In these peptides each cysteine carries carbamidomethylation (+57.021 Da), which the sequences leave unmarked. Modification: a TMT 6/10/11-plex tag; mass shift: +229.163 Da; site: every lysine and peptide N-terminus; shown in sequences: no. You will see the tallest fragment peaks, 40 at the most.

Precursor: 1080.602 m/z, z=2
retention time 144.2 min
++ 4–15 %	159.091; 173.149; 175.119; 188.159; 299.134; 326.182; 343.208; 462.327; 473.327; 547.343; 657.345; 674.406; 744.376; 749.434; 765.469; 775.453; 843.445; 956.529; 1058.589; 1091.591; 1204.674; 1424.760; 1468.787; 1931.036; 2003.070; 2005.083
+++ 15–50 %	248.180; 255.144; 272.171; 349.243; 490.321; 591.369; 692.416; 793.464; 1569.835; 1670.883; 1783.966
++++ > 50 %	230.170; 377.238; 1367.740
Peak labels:
y1 +R	175.119
y2 +P	272.171
y3 +A	343.208
y5 +WQ	657.345
y6 +S	744.376
y7 +V	843.445
y8 +L	956.529
y12	1367.740
y13 +T	1468.787
y14 +T	1569.835
y15 +T	1670.883
y16 +L	1783.966
b1 +F	377.238
b2 +L	490.321
b3 +T	591.369
b4 +T	692.416
b5 +T	793.464
b8 +PNS	1091.591
b9 +L	1204.674
y2-NH3	255.144
y3-NH3	326.182
b4-H2O	674.406
b5-H2O	775.453
a1	349.243
a2	462.327
a5	765.469
int(PNS)	299.134
immonium W	159.091
tag ion	230.170
Proposed peptide: FLTTTPNSLLVSWQAPR
ID confidence: very high, 99%
Chemical formula: C97[13C]4H159N24[15N]O27; Calculated mass: 2159.1942 Da; Share of listed intensity explained: 86%; Bonds covered: 13 of 16; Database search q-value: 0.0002; From protein: Fibronectin (Fn1, P11276); Position in protein: 2001-2017; Protein's organism: Mus musculus; Precursor neutral mass: 2159.189 Da

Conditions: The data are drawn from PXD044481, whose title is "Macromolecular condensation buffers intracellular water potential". The analysed material came from Mus musculus. The sample: material: primary lung fibroblasts; tmt channels: control, hypoosmotic, hyperosmotic, low temperature, high temperature (duplicates) mixed in one run. The peptides result from digestion with trypsin. MS/MS on Q Exactive, fragmentation by HCD.